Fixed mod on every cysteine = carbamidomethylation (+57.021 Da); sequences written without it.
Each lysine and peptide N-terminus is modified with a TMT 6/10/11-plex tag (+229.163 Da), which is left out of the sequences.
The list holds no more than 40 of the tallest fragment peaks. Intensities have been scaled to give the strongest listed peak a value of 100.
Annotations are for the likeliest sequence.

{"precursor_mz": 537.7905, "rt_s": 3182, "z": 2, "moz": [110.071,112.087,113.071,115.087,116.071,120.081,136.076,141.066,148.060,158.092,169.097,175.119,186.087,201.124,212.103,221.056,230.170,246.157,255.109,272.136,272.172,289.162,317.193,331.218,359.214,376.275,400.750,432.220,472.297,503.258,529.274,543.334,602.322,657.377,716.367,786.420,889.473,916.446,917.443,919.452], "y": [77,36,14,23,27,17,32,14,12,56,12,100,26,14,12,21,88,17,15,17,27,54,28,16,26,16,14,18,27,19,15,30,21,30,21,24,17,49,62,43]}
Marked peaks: y1 +R (175.119); y2 +N (289.162); y6 (716.367); b1 +E (359.214); b2 +L (472.297); b3 +A (543.334); b4 +N (657.377); b5 +E (786.420); y1-NH3 (158.092); y2-NH3 (272.136); a1 (331.218); parent-NH3^2 (529.274); R-NH3 immonium (112.087); whole tag (230.170)
Suggested sequence: ELANENR (99%)
Formula: C41[13C]4H76N13[15N]O16 | Cleavages seen: 6 of 6 | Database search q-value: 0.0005 | Observed mass: 1073.566 Da

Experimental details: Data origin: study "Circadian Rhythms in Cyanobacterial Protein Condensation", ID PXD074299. Source species: Synechococcus elongatus PCC 7942 = FACHB-805. Conditions of this sample: strain: PCC 7942; time: dawn; extract: insoluble pellet fraction. Enzyme: trypsin. For these measurements the instrument was Orbitrap Fusion Lumos and fragmentation was done by HCD.